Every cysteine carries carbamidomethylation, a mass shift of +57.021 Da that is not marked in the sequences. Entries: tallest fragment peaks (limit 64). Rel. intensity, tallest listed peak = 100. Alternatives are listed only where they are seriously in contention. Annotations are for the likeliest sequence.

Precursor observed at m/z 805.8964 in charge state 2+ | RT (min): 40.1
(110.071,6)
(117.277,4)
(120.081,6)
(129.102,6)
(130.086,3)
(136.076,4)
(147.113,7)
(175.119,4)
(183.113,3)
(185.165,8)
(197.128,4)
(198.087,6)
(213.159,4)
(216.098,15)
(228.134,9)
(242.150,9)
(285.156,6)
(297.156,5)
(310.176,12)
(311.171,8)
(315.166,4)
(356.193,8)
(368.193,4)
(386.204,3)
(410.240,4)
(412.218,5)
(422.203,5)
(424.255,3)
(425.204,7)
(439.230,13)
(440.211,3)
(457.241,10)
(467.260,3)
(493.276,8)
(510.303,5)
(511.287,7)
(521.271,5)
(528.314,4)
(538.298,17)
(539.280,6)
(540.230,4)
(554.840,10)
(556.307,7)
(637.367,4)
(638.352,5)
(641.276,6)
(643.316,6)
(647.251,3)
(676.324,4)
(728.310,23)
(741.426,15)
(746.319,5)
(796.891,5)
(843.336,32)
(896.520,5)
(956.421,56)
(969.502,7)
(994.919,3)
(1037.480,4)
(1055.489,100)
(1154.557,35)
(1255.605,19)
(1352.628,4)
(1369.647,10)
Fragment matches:
147.113  y1 +K
310.176  y2 +Y
425.204  y3 +D
540.230  y4 +D
641.276  y5 +T
728.310  y6 +S
843.336  y7 +D
956.421  y8 +L
1055.489  y9 +V
1154.557  y10 +V
1255.605  y11 +T
1369.647  y12 +N
242.150  b3 +AGL
356.193  b4 +N
457.241  b5 +T
556.307  b6 +V
129.102  y1-H2O
130.086  y1-NH3
1037.480  y9-H2O
1352.628  y12-NH3
676.324  y12-H2O++
439.230  b5-H2O
440.211  b5-NH3
538.298  b6-H2O
539.280  b6-NH3
637.367  b7-H2O
638.352  b7-NH3
528.314  a6
796.891  parent-H2O++
185.165  internal VL-CO
198.087  internal NT-H2O
213.159  internal VL
216.098  internal NT
228.134  internal LN
285.156  internal GLN
297.156  internal NTV-H2O
315.166  internal NTV
386.204  internal GLNT
136.076  imm(Y)
Candidate sequences:
  AGLNTVVLDSTDDYK, probability 99%
Modifications: none
Monoisotopic mass: 1609.7835 Da
Mass error: -3.3 ppm
Share of listed intensity explained: 78%
Backbone bonds with an ion: 12 of 14
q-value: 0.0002
Measured neutral mass: 1609.778 Da

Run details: Digestion: trypsin. How were the spectra acquired? On Orbitrap Exploris 480, using HCD.